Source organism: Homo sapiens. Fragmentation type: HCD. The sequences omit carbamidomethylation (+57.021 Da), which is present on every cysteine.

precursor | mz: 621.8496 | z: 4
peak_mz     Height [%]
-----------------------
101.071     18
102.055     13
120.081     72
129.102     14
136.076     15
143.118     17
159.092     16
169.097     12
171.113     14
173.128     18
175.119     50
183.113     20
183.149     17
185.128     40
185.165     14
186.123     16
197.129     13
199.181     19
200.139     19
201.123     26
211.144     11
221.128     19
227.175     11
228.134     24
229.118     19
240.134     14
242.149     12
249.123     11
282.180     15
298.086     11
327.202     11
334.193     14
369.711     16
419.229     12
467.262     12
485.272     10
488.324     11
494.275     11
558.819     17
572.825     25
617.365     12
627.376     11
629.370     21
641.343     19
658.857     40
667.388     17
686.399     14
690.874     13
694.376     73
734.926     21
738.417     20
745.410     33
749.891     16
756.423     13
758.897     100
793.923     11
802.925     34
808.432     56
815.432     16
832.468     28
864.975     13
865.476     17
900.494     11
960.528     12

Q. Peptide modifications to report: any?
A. Negative.

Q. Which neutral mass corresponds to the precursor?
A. 2483.369 Da; that is (m/z − 1.00728) times 4.

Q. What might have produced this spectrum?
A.
1. QVVSAVTALVEAAERQPLQATFR (90%)

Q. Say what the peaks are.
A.
175.119,y1
494.275,y4
832.468,y7
960.528,y8
558.819,y9++
658.857,y11++
694.376,y12++
758.897,y13++
808.432,y14++
864.975,y15++
900.494,y16++
228.134,b2
327.202,b3
485.272,b5
756.423,b8
749.891,y13-H2O++
467.262,b5-H2O
738.417,b8-H2O
101.071,a1
200.139,a2
143.118,AV-CO internal
171.113,AV internal
173.128,VT-CO internal
183.113,VT-H2O internal
183.149,PL-CO internal
185.128,AL internal
201.123,VT internal
211.144,PL internal
221.128,TF-CO internal
229.118,VE internal
242.149,LQ internal
249.123,TF internal
102.055,immonium E
120.081,immonium F
865.476,y15++ iso1

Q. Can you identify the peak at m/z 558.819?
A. The ion y9++ gives the peak at m/z 558.819; it corresponds to the last 9 residues (RQPLQATFR), charge 2+.

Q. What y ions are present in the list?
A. y1, y4, y7, y8, y9, y11, y12, y13, y14, y15 and y16.

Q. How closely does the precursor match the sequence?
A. Calculated m/z 621.8447 implies an error of +7.9 ppm.